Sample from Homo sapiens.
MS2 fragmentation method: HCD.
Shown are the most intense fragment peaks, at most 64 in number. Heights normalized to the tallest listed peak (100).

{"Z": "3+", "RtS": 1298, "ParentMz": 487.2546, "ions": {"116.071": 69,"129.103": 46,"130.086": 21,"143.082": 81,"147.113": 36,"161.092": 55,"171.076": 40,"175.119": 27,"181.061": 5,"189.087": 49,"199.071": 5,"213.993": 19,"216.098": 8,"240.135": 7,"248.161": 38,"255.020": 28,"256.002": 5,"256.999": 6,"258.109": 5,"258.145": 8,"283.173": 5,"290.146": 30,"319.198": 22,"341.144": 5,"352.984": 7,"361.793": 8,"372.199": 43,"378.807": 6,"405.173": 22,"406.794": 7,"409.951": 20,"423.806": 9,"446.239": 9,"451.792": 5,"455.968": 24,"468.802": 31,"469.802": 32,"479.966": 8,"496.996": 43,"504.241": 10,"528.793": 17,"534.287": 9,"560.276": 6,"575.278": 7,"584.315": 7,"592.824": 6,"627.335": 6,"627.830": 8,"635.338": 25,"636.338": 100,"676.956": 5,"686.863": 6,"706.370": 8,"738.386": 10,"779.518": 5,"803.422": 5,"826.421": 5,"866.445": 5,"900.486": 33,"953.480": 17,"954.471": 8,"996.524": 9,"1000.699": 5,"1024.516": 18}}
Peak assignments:
mz,ion
147.113,y1
248.161,y2
319.198,y3
534.287,y5
635.338,y6
706.370,y7
803.422,y8
900.486,y9
528.793,y10^2
592.824,y11^2
636.338,y12^2
686.863,y13^2
189.087,b2
560.276,b5
129.103,y1-H2O
130.086,y1-NH3
116.071,y2-NH3^2
584.315,y11-NH3^2
627.335,y12-H2O^2
627.830,y12-NH3^2
171.076,b2-H2O
258.109,b3-H2O
161.092,a2
216.098,int(SQ)
372.199,int(SQR)
Proposed peptide: STSQRPPATSQATK [0.99]
PTMs: none | Monoisotopic mass: 1458.7427 Da | Error: -0.5 ppm | Cleavages seen: 12 of 13 | Measured neutral mass: 1458.742 Da | Residues whose order the peaks leave open: S10-Q11